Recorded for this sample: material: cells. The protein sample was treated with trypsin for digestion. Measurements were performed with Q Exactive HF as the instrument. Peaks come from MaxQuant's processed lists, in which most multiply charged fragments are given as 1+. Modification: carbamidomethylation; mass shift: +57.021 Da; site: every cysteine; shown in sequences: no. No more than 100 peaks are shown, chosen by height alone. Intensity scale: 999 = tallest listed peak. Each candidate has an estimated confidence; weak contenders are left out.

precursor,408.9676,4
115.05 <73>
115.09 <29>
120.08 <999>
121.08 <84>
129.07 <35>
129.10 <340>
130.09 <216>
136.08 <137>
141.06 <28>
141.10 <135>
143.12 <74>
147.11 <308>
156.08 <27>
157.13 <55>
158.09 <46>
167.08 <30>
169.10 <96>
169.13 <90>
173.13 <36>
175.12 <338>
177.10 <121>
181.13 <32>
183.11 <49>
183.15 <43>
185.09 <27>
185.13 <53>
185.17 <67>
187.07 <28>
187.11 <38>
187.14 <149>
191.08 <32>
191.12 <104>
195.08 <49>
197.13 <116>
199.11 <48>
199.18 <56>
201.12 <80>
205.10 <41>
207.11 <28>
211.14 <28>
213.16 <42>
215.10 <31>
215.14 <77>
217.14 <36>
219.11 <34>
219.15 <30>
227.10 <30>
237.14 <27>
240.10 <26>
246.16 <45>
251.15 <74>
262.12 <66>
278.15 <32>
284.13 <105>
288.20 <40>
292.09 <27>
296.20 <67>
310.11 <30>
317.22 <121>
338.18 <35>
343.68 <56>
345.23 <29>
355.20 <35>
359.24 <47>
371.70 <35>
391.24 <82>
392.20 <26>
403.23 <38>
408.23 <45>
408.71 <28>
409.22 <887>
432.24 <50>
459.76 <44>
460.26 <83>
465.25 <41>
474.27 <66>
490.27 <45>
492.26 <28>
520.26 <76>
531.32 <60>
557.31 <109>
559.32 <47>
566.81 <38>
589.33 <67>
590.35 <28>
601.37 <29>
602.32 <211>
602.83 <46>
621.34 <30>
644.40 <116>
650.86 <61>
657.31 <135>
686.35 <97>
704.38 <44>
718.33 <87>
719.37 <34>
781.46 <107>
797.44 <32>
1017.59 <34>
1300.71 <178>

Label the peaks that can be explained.
y(1) +K (147.11); y(3) +GL (317.22); y(4) +D (432.24); y(5) +V (531.32); y(6) +L (644.40); y(7) +H (781.46); y(7)^2 (391.24); y(8)^2 +H (459.76); y(9) +V (1017.59); y(10)^2 +D (566.81); y(11)^2 +A (602.32); y(12) +P (1300.71); y(12)^2 (650.86); b(2) +GG (115.05); b(3) +F (262.12); y(1)-H2O (129.10); y(1)-NH3 (130.09); int(PAD) (284.13); int(HLVD) (465.25); int(PADVHH) (657.31); F immonium (120.08); F immonium iso1 (121.08)

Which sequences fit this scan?
1. GGFAPADVHHLVDGLK [99%]

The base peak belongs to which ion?
You are looking at F immonium at m/z 120.08, which corresponds to the immonium ion of phenylalanine.

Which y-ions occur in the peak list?
y1, y3, y4, y5, y6, y7, y8, y9, y10, y11 and y12.

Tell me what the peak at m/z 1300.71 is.
m/z 1300.71 is due to y(12), that is, the last 12 residues (PADVHHLVDGLK), charge 1+.

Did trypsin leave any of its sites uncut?
It has none.